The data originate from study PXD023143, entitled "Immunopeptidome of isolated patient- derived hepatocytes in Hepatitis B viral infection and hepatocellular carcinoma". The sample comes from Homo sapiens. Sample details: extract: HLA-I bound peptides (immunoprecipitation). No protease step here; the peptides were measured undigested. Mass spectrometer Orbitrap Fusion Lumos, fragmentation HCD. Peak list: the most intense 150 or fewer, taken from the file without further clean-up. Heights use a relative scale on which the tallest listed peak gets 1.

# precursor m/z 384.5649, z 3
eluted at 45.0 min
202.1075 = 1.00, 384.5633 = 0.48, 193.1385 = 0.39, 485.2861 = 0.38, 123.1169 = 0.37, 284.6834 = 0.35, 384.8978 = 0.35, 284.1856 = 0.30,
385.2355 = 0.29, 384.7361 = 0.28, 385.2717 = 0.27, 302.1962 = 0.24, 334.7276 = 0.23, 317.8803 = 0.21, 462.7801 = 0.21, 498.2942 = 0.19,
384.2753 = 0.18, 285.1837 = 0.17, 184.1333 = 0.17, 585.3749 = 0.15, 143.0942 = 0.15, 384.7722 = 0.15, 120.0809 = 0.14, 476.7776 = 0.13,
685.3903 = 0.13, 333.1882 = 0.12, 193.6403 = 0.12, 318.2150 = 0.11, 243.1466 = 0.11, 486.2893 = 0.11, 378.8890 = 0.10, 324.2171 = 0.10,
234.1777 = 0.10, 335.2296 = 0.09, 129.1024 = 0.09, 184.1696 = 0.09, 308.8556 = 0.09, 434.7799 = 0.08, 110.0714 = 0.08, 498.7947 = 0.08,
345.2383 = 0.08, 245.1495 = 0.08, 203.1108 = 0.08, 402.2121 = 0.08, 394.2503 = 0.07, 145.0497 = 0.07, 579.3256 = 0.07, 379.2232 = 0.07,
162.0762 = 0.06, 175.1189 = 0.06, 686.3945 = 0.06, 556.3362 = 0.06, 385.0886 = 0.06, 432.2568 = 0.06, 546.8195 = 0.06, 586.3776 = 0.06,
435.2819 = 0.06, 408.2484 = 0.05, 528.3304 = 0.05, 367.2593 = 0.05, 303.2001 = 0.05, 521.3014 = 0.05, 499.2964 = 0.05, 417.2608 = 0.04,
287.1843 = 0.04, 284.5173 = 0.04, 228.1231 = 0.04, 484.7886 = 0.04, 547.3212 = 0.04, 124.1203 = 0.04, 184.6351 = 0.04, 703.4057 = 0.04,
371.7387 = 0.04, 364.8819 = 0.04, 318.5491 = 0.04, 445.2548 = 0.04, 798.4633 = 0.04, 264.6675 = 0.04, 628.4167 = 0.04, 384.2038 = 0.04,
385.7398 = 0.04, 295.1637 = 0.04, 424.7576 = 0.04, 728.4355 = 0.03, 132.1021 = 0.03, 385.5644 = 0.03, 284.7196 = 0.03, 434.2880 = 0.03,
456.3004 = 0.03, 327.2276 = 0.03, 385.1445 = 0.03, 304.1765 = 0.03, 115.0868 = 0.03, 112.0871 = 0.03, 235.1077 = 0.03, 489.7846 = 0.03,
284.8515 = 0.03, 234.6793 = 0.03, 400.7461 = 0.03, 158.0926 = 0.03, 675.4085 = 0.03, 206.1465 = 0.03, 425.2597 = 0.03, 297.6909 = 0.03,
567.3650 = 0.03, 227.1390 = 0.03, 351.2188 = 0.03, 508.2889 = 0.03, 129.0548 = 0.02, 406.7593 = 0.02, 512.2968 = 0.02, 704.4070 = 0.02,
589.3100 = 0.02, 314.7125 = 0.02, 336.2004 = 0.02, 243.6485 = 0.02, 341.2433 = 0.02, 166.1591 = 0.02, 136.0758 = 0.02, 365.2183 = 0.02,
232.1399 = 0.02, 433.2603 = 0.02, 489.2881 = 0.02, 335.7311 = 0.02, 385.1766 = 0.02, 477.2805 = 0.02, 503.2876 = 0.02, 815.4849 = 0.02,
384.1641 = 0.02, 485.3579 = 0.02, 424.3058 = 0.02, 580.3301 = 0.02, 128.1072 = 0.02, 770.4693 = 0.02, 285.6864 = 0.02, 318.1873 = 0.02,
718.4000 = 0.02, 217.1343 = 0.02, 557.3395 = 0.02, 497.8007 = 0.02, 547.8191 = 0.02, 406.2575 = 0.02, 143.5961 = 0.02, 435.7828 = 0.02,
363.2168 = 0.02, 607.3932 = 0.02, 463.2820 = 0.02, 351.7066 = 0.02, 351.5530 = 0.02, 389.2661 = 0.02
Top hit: RFLRFVTGR
Confidence in the match: 0.90
Modifications: none; Chemical formula: C53H86N18O11; Precursor mass error: +0.5 ppm; Share of listed intensity explained: 19%; Bond coverage: 8 of 8; Protein match: E3 ubiquitin-protein ligase HECTD3 (HECTD3, Q5T447); Protein's organism: Homo sapiens; Precursor neutral mass: 1150.673 Da
Peak assignments: 112.0871 is Imm-R-17, 120.0809 is Imm-F, 158.0926 is y1-17, 175.1189 is y1, 232.1399 is y2, 287.1843 is b4(2+), 304.1765 is b2, 333.1882 is y3, 378.8890 is precursor-17(3+), 379.2232 is precursor-17(3+) isotope, 384.5633 is precursor(3+), 384.8978 is precursor(3+) isotope, 389.2661 is a3, 417.2608 is b3, 424.7576 is y7(2+), 425.2597 is y7(2+) isotope, 432.2568 is y4, 433.2603 is y4 isotope, 489.2881 is b8(2+), 489.7846 is y8-17(2+), 498.2942 is y8(2+), 498.7947 is y8(2+) isotope, 499.2964 is y8(2+) 2nd isotope, 556.3362 is b4-17, 557.3395 is b4-17 isotope, 579.3256 is y5, 580.3301 is y5 isotope, 703.4057 is b5-17, 704.4070 is b5-17 isotope, 718.4000 is y6-17